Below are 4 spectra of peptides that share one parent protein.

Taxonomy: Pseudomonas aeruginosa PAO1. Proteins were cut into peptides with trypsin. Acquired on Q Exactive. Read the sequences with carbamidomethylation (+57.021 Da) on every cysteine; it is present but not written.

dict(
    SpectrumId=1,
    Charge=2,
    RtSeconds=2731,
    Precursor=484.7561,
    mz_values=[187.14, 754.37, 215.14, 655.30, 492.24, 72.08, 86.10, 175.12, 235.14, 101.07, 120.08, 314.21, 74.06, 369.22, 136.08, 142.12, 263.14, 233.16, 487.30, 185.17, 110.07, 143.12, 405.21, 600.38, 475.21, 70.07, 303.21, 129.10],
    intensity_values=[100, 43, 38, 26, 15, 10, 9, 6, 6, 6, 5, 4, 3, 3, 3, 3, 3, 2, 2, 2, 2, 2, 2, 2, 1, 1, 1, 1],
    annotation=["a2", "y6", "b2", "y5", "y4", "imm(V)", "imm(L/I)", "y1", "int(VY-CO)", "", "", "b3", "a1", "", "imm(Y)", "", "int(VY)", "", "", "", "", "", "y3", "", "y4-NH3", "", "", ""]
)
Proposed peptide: TIVYSTER (0.99)

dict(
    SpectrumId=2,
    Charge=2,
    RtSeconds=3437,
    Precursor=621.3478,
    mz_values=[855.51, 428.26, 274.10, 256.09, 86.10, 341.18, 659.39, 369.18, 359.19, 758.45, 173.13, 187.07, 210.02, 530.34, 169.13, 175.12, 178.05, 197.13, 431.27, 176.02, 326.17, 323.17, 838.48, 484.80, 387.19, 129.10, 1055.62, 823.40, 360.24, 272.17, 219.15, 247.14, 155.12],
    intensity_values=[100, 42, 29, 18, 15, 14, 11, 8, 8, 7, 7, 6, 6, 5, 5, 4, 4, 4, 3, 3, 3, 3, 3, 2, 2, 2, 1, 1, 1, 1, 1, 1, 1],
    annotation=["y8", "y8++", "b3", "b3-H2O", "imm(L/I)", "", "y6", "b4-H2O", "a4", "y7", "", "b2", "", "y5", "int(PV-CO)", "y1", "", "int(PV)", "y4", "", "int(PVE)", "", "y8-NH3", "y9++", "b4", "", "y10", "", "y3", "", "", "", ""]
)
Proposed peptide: ADSIPVEVAGKR (0.99)

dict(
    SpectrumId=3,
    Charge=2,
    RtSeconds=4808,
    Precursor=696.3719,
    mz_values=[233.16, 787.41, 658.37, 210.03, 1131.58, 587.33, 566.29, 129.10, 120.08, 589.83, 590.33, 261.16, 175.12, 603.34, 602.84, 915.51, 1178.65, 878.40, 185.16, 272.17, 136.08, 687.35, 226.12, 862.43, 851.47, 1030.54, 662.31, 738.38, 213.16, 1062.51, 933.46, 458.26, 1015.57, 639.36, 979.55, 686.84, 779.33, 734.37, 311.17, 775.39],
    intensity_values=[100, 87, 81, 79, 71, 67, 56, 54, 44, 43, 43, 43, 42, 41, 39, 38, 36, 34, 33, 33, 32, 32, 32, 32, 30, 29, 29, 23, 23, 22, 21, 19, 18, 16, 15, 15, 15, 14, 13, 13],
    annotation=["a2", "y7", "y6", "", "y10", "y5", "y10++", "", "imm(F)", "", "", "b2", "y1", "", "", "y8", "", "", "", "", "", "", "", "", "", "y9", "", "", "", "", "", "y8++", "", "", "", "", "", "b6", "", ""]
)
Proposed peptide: FITDKEAPLMAR (0.99)
Probable second peptide in the scan: QSLEASLAETEGR (2+, m/z 695.84): 662.31: y6 | 775.39: y7 | 862.43: y8 | 933.46: y9 | 1062.51: y10

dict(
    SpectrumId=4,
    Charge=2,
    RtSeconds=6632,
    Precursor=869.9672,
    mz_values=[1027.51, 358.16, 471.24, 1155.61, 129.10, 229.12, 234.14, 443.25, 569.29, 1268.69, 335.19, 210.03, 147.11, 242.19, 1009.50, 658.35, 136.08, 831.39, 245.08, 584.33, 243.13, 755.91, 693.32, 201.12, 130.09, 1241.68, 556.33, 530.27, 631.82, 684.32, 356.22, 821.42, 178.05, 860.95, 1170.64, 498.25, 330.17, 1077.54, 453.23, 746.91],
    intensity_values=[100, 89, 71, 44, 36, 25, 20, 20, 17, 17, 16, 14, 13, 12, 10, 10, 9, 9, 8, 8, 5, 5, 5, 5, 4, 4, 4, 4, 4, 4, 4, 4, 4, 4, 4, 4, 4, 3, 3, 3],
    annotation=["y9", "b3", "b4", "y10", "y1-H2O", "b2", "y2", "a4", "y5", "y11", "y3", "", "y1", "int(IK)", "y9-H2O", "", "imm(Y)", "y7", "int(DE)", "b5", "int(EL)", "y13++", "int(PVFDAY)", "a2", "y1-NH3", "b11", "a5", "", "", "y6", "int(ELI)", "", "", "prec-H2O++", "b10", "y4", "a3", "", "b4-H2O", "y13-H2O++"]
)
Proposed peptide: IDELIKPVFDAYTSK (0.99)

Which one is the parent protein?
Probable binding protein component of ABC iron transporter PA5217 (PA5217, Q9HTX3).

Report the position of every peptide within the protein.
IDELIKPVFDAYTSK (32-46), FITDKEAPLMAR (53-64), TIVYSTER (126-133), ADSIPVEVAGKR (307-318).

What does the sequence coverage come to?
14% of the sequence (47 out of 332 residues).